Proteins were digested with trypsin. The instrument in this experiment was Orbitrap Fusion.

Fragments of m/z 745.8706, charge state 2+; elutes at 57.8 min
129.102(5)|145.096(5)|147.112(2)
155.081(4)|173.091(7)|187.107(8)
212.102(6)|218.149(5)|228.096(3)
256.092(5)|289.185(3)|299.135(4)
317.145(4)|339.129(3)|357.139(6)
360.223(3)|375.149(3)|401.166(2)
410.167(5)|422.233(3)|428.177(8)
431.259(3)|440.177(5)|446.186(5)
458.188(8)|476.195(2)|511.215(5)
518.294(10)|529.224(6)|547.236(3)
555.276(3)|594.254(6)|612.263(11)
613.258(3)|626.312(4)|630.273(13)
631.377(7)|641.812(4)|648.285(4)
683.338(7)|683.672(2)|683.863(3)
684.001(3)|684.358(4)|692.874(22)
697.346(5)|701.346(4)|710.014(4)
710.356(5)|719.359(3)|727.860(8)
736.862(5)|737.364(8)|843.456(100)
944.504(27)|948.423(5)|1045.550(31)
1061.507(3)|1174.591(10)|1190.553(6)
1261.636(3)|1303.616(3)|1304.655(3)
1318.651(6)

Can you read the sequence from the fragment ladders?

Charge 2+ and m/z 745.8706 put the neutral mass of the precursor at 1489.727 Da.

Reading the y ions from the C-terminus, with water plus a proton (19.018) as the start:
y1 147.112: +128.094 = K
y2 218.149: +71.037 = A
y3 289.185: +71.036 = A
y4 360.223: +71.038 = A
y5 431.259: +71.036 = A
y6 518.294: +87.035 = S
y7 631.377: +113.083 = L/I
y9 843.456: +212.079 = a gap, perhaps D + P
y10 944.504: +101.048 = T
y11 1045.550: +101.046 = T
y12 1174.591: +129.041 = E
y13 1261.636: +87.045 = S
y14 1318.651: +57.015 = G
From the last y ion to the intact peptide (MH+): 172.08 = a gap, perhaps A + T

b series from the N-terminal end, starting value H+ (1.007):
b2 173.091: +172.084 = a gap, perhaps A + T
b4 317.145: +144.054 = a gap, perhaps G + S
b5 446.186: +129.041 = E
b6 547.236: +101.050 = T
b7 648.285: +101.049 = T

Together the steps give <gap 172.084>GSETT<gap 212.079>LSAAAAK, with each open stretch written as its mass. Read L as L or I.

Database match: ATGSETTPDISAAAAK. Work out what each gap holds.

172.084 Da is AT, whose residues add up to 172.085.
212.079 Da is PD, whose residues add up to 212.080.
Peptide mass: 1489.726 Da (calculated).

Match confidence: high, 99%
Assignments: 843.456: y9 | 1045.550: y11 | 944.504: y10 | 630.273: b7-H2O | 518.294: y6 | 1174.591: y12 | 428.177: b5-H2O | 737.364: parent-NH3²⁺ | 631.377: y7 | 173.091: b2 | 529.224: b6-H2O | 212.102: b3-H2O | 1318.651: y14 | 446.186: b5 | 129.102: y1-H2O | 145.096: a2 | 736.862: parent-H2O²⁺ | 710.356: y15²⁺ | 218.149: y2 | 648.285: b7 | 299.135: b4-H2O | 317.145: b4 | 155.081: b2-H2O | 701.346: y15-H2O²⁺ | 431.259: y5 | 422.233: y9²⁺ | 1261.636: y13 | 375.149: internal-TGSE | 360.223: y4 | 547.236: b6 | 289.185: y3 | 555.276: internal-PDISAA | 147.112: y1